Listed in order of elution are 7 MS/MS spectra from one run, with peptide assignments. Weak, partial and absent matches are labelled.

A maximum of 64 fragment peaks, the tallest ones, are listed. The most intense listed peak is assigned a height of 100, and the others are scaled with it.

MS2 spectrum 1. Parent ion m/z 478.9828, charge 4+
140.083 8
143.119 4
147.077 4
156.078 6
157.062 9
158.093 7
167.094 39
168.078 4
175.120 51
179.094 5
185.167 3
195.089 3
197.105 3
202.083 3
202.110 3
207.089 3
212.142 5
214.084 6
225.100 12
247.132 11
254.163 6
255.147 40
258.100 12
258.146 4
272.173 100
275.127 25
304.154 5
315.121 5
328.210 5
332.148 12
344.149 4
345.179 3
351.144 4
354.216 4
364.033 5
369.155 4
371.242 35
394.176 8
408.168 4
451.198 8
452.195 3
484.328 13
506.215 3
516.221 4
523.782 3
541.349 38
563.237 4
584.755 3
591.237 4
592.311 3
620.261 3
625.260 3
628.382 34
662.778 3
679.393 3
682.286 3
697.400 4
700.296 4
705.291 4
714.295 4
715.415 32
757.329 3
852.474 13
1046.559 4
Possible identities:
1. ETEGADSPRPEDSGIVPR isolated at M+1: probable
Annotated peaks: 158.093 [y1-NH3]; 175.120 [y1]; 254.163 [y2-H2O]; 255.147 [y2-NH3]; 258.146 [internal SGI]; 272.173 [y2]; 332.148 [a3]; 354.216 [y3-NH3]; 371.242 [y3]; 484.328 [y4]; 541.349 [y5]; 628.382 [y6]

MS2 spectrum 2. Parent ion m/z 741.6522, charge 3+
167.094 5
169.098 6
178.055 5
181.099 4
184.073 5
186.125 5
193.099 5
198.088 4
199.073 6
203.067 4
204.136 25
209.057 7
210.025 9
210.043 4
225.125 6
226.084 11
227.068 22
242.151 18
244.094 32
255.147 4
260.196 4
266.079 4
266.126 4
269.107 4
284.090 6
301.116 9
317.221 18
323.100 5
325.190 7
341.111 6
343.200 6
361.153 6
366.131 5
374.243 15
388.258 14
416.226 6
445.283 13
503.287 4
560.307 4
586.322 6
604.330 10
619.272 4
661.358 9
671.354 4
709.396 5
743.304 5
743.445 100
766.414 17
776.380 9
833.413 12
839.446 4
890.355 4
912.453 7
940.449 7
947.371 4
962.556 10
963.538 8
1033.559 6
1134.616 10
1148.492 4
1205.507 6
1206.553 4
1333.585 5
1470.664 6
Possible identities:
1. DQGGYTMHQDQEGDTDAGLK[Carbamidomethyl]: likely
2. DQGGYTMHQDQEGD[Carbamidomethyl]TDAGLK: unlikely
Same sequence; the site is what is uncertain.
Annotated peaks (best match): 186.125 [y1-H2O]; 204.136 [y1]; 226.084 [b2-H2O]; 227.068 [b2-NH3]; 242.151 [internal AGL]; 244.094 [b2]; 284.090 [b3-NH3]; 301.116 [b3]; 317.221 [y2]; 341.111 [b4-NH3]; 374.243 [y3]; 445.283 [y4]; 560.307 [y5]; 661.358 [y6]; 776.380 [y7]; 833.413 [y8]; 890.355 [b8]; 1333.585 [y12]; 1470.664 [y13]

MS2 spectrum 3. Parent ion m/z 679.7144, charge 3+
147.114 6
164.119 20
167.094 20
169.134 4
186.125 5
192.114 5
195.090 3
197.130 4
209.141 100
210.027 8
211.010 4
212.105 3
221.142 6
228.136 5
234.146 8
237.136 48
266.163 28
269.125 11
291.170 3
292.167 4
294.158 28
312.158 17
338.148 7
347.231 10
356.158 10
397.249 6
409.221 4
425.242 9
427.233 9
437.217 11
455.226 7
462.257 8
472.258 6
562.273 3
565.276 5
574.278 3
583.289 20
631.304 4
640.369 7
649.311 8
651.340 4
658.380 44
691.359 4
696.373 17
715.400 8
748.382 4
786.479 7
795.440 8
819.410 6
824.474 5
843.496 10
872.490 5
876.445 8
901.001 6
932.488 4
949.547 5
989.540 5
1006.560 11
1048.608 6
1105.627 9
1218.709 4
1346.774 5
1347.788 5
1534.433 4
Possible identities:
1. HVPGGGSVQIVYK[Carbamidomethyl]PVDLSK: possible
2. [Carbamidomethyl]-HVPGGGSVQIVYKPVDLSK: unlikely
Same sequence; the site is what is uncertain.
Annotated peaks (best match): 147.114 [y1]; 169.134 [internal VP-CO]; 197.130 [internal VP]; 209.141 [a2]; 212.105 [internal PGG]; 228.136 [internal VQ]; 234.146 [y2]; 237.136 [b2]; 269.125 [internal PGGG]; 312.158 [internal PVD]; 347.231 [y3]; 356.158 [internal PGGGS]; 425.242 [internal PVDL]; 455.226 [internal PGGGSV]; 462.257 [y4]; 574.278 [b7-H2O]; 640.369 [y6-H2O]; 658.380 [y6]; 691.359 [b8]; 819.410 [b9]; 843.496 [y7]; 901.001 [y17 2+]; 932.488 [b10]; 989.540 [y8-NH3]; 1006.560 [y8]; 1105.627 [y9]; 1218.709 [y10]; 1346.774 [y11]; 1347.788 [y11 iso1]

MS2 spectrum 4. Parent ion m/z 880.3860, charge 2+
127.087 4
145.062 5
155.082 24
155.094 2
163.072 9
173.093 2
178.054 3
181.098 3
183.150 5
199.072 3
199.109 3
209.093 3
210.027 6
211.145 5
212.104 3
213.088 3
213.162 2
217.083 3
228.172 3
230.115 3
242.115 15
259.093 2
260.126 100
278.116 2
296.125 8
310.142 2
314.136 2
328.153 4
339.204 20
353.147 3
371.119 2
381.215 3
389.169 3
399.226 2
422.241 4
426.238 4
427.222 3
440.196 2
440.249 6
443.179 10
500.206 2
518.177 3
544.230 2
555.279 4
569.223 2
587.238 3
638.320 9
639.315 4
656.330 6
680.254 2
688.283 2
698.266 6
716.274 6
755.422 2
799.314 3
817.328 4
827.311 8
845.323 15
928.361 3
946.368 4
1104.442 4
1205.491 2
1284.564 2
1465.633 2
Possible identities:
1. ESPLQTPTEDGSEEPGS: confident
Annotated peaks: 127.087 [internal PG-CO]; 145.062 [y2-H2O]; 155.082 [internal PG]; 163.072 [y2]; 181.098 [internal TP-H2O]; 183.150 [internal PL-CO]; 199.072 [b2-H2O]; 199.109 [internal TP]; 211.145 [internal PL]; 212.104 [internal QT-H2O]; 217.083 [b2]; 230.115 [internal QT]; 242.115 [y3-H2O]; 259.093 [internal EE]; 260.126 [y3]; 296.125 [b3-H2O]; 310.142 [internal PTE-H2O]; 314.136 [b3]; 328.153 [internal PTE]; 339.204 [internal PLQ]; 389.169 [y4]; 399.226 [a4]; 426.238 [internal SPLQ]; 427.222 [b4]; 443.179 [internal PTED]; 500.206 [y5-H2O]; 555.279 [b5]; 587.238 [y6-H2O]; 638.320 [b6-H2O]; 656.330 [b6]; 1104.442 [y11]; 1205.491 [y12]

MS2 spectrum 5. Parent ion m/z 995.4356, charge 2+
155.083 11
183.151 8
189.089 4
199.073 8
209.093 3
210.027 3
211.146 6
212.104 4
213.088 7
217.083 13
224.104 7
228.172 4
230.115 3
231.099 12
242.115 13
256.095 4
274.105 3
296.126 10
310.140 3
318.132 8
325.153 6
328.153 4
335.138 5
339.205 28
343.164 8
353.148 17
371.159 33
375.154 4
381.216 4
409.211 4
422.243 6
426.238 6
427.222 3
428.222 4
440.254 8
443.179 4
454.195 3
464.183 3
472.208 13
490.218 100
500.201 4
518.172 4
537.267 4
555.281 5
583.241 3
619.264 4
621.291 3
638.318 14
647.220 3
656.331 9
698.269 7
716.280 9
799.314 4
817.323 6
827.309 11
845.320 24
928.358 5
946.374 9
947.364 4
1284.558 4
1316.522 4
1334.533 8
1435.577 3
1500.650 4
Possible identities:
1. ESPLQTPTEDGSEEPGSET: probable
Annotated peaks: 155.083 [internal PG]; 183.151 [internal PL-CO]; 189.089 [a2]; 199.073 [b2-H2O]; 211.146 [internal PL]; 212.104 [internal QT-H2O]; 217.083 [b2]; 224.104 [internal PGS-H2O]; 230.115 [internal QT]; 231.099 [y2-H2O]; 242.115 [internal PGS]; 256.095 [internal GSE-H2O]; 274.105 [internal GSE]; 296.126 [b3-H2O]; 310.140 [internal PTE-H2O]; 318.132 [y3-H2O]; 328.153 [internal PTE]; 339.205 [internal PLQ]; 371.159 [internal EPGS]; 375.154 [y4-H2O]; 409.211 [b4-H2O]; 426.238 [internal SPLQ]; 427.222 [b4]; 440.254 [internal PLQT]; 443.179 [internal PTED]; 472.208 [y5-H2O]; 490.218 [y5]; 500.201 [internal PTEDG]; 537.267 [b5-H2O]; 555.281 [b5]; 619.264 [y6]; 638.318 [b6-H2O]; 656.331 [b6]; 817.323 [y8-H2O]; 1316.522 [y13-H2O]; 1334.533 [y13]; 1435.577 [y14]; 1500.650 [b14]

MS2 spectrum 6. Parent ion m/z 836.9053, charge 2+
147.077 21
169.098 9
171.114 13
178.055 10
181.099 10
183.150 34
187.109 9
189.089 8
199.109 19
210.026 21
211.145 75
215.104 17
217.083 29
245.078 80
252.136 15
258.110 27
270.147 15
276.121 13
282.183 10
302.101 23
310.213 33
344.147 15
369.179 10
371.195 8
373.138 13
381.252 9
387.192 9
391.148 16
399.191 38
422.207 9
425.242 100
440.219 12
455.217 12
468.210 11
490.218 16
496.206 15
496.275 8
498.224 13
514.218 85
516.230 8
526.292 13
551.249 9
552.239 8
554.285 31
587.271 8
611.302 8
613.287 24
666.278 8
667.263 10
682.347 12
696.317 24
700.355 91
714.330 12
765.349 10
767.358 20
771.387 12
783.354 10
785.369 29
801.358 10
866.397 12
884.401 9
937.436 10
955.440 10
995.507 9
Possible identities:
1. STPTAEDVTAPLVDEGA: confident
Annotated peaks: 147.077 [y2]; 189.089 [b2]; 252.136 [internal PTA-H2O]; 258.110 [y3-H2O]; 270.147 [internal PTA]; 276.121 [y3]; 282.183 [internal APL]; 302.101 [internal DEG]; 310.213 [internal PLV]; 344.147 [internal EDV]; 369.179 [b4-H2O]; 371.195 [internal TPTA]; 373.138 [y4-H2O]; 381.252 [internal APLV]; 387.192 [b4]; 391.148 [y4]; 399.191 [internal PTAE]; 425.242 [internal PLVD]; 440.219 [b5-H2O]; 490.218 [y5]; 514.218 [internal PTAED]; 554.285 [internal PLVDE]; 587.271 [b6]; 613.287 [internal PTAEDV]; 682.347 [y7-H2O]; 700.355 [y7]; 771.387 [y8]; 783.354 [b8-H2O]; 801.358 [b8]; 884.401 [b9-H2O]; 955.440 [b10-H2O]

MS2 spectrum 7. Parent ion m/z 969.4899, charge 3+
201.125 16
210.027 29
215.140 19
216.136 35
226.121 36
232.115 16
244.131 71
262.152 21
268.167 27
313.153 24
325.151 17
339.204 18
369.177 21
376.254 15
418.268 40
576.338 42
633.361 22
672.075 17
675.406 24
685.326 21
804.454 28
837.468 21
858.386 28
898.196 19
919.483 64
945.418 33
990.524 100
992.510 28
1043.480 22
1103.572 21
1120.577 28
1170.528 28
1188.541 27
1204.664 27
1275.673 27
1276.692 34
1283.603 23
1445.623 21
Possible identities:
1. NVSSTGSIDMVDSPQLATLADEVSASLAK: probable
Annotated peaks: 201.125 [y2-NH3]; 313.153 [internal SPQ]; 339.204 [internal PQL]; 418.268 [y4]; 576.338 [y6]; 675.406 [y7]; 804.454 [y8]; 919.483 [y9]; 990.524 [y10]; 1188.541 [b12-H2O]; 1204.664 [y12]; 1275.673 [y13]

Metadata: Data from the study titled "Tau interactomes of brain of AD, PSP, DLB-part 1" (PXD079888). Organism(s): Homo sapiens. Sample conditions: material: postmortem brain; clinical group: progressive supranuclear palsy; treatment: pull-down with T18 anti-misfolded tau antibody. Digestion: trypsin. Instrument: Q Exactive, HCD.